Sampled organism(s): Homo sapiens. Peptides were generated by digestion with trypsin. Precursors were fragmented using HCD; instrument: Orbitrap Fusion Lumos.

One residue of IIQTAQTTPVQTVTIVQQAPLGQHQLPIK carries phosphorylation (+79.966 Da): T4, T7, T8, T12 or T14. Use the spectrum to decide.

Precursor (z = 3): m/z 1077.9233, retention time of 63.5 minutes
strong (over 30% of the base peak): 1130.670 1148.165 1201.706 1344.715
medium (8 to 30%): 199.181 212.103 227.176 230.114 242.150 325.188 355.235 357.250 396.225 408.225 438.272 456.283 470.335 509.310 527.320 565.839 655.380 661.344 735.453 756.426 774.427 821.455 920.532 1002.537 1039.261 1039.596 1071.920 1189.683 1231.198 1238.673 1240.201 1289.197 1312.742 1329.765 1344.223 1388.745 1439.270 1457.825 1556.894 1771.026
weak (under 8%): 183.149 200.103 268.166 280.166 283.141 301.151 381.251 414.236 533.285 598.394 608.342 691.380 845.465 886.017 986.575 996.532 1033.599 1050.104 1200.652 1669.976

Site = T8; peptide = IIQTAQTT[Phospho]PVQTVTIVQQAPLGQHQLPIK. Fits T8, not T7: b7 at 756.426 and y22++ at 1238.673. Judged by b5 at 527.320, y23++ at 1289.197 and y25++ at 1388.745, the fit is to T8 and not to T4. It is T8, and not T12, that fits y19++ at 1050.104 and y21++ at 1148.165.

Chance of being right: 0.99
Ions assigned: a2 at 199.181; internal AQ at 200.103; internal QT-H2O at 212.103; b2 at 227.176; internal QT at 230.114; internal IQ at 242.150; internal PLG at 268.166; internal QTA-H2O at 283.141; internal QTA at 301.151; internal PVQ at 325.188; b3 at 355.235; y3 at 357.250; internal PLGQ at 396.225; internal IQTA at 414.236; b4-H2O at 438.272; b4 at 456.283; y4 at 470.335; b5-H2O at 509.310; b5 at 527.320; internal PLGQH at 533.285; y10++ at 565.839; y5 at 598.394; b6 at 655.380; internal PLGQHQ at 661.344; y6 at 735.453; b7 at 756.426; y16++ at 886.017; y8 at 920.532; y27+++ at 1002.537; y19++ at 1050.104; parent-H2O+++ at 1071.920; y10 at 1130.670; y21++ at 1148.165; y22-H3PO4++ at 1189.683; y11 at 1201.706; y22++ at 1238.673; y23-H3PO4++ at 1240.201; y23++ at 1289.197; y12-NH3 at 1312.742; y12 at 1329.765; y24-H2O++ at 1344.223; y24-NH3++ at 1344.715; y25++ at 1388.745; y26++ at 1439.270; y13 at 1457.825; y14 at 1556.894; y15 at 1669.976; y16 at 1771.026